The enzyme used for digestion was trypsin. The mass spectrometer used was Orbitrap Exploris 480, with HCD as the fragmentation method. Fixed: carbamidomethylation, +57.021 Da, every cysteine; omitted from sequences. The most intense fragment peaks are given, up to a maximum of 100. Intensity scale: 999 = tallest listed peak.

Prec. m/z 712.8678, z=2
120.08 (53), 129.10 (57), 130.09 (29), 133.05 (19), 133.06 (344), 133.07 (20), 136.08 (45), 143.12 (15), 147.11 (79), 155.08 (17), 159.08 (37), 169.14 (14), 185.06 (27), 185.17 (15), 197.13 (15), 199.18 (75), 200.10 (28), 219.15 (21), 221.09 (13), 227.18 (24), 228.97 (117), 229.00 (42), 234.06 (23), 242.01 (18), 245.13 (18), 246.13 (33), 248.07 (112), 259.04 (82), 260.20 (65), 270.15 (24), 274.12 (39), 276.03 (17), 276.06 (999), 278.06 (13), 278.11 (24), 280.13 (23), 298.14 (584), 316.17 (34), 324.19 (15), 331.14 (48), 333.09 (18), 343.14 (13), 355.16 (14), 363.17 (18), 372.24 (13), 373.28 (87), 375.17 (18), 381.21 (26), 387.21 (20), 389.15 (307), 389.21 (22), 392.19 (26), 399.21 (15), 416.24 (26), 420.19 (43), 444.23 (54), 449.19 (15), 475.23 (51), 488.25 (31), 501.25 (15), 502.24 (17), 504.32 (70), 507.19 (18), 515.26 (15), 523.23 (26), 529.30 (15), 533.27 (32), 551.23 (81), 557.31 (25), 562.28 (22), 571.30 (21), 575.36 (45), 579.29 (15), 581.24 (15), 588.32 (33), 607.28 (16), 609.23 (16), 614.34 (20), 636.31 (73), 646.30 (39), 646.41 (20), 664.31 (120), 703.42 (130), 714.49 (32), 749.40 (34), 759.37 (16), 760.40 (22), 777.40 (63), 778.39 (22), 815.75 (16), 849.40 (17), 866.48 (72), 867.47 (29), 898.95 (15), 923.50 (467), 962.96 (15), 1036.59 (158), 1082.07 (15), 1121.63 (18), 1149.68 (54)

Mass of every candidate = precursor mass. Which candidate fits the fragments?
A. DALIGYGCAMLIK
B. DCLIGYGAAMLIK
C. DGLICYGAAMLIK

DCLIGYGAAMLIK, choice B. Matched b and y ions: 5 for A, 14 for B and 8 for C.

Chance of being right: 0.99
Ions assigned: b2 (276.06), y9 (923.50), b3 (389.15), y10 (1036.59), y7 (703.42), a2 (248.07), y3 (373.28), y1 (147.11), int. LI-CO (199.18), y8 (866.48), y4 (504.32), y2 (260.20), y1-H2O (129.10), int. CLIG (444.23), y11 (1149.68), int. GAAM (331.14), immonium Y (136.08), y5 (575.36), int. CL (274.12), int. AML (316.17), int. CL-CO (246.13), y1-NH3 (130.09), int. GAA (200.10), int. LI (227.18), int. GYG (278.11), y6 (646.41), int. CLI (387.21), int. ML (245.13), int. YGAA (363.17), b4 (502.24), int. GY (221.09)